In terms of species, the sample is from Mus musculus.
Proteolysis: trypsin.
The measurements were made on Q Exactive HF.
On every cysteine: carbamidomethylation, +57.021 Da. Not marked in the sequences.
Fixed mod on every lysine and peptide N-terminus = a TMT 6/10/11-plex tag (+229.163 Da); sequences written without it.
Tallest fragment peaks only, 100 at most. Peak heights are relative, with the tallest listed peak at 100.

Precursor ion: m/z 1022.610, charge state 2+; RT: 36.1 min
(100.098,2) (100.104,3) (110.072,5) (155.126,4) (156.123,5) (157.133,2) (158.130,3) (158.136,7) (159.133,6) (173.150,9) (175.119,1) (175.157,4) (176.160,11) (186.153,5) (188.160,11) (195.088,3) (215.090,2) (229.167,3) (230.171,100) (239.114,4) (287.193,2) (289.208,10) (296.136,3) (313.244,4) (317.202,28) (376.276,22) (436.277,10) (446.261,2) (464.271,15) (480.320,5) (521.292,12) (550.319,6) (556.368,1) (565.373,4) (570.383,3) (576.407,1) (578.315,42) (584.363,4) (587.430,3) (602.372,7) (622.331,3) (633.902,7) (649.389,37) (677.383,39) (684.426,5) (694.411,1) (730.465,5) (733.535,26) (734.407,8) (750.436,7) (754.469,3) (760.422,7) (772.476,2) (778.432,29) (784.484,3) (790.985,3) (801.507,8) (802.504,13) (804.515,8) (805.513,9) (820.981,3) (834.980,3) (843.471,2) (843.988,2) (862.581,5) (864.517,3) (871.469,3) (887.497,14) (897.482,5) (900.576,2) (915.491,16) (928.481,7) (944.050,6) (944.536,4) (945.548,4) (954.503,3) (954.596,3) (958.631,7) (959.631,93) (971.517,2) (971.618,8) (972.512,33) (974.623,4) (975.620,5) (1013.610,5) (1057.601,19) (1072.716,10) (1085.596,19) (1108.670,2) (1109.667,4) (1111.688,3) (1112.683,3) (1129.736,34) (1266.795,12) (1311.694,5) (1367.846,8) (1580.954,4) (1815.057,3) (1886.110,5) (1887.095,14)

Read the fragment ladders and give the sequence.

The precursor at m/z 1022.610 with charge 2+ has a neutral mass of 2043.205 Da.

y series from the C-terminal end, starting value H2O + H+ (19.018):
y1 376.276: +357.258 = K(+229.16)
y2 733.535: +357.259 = K(+229.16)
y3 862.581: +129.046 = E
y4 959.631: +97.050 = P
y5 1072.716: +113.085 = L/I
y6 1129.736: +57.020 = G
y7 1266.795: +137.059 = H
y8 1367.846: +101.051 = T
y? 1580.954: +213.108 = perhaps G + R, or N + V (order unknown)
Last y ion to whole peptide (MH+): 463.26 = perhaps A + Y, or F + S, or H + P, after taking off the terminal +229.16 (order unknown)

b series (read from the N-terminus; start 1.007, a proton):
b1 317.202: +316.195 = S with the terminal +229.16
b2 464.271: +147.069 = F
b3 521.292: +57.021 = G
b4 578.315: +57.023 = G
b5 677.383: +99.068 = V
b6 778.432: +101.049 = T
b7 915.491: +137.059 = H
b8 972.512: +57.021 = G
b9 1085.596: +113.084 = L/I
b11 1311.694: +226.098 = perhaps E + P (order unknown)
Gap between the last b ion and the whole peptide (MH+, less water): 714.51 = possibly K(+229.16) + K(+229.16)

The matched peptide reads SFGGVTHGLPEKK and has a calculated mass of 2043.209 Da. The masses do not tell L from I, so that choice is not read from the ladders.

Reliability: fairly confident, 90%
Peak annotations:
mz,ion
110.072,imm. H
195.088,internal-HG
230.171,intact tag
239.114,internal-TH
289.208,a1
296.136,internal-THG
317.202,b1
376.276,y1
436.277,a2
446.261,b2-H2O
464.271,b2
521.292,b3
550.319,a4
556.368,y6-H2O 2+
565.373,y6 2+
578.315,b4
584.363,internal-PEK
633.902,y7 2+
649.389,a5
677.383,b5
684.426,y8 2+
733.535,y2
750.436,a6
760.422,b6-H2O
778.432,b6
790.985,y11 2+
834.980,b12 2+
862.581,y3
864.517,y12 2+
887.497,a7
897.482,b7-H2O
915.491,b7
954.503,b8-H2O
959.631,y4
972.512,b8
1013.610,precursor-H2O 2+
1057.601,a9
1072.716,y5
1085.596,b9
1129.736,y6
1266.795,y7
1311.694,b11
1367.846,y8
1580.954,y11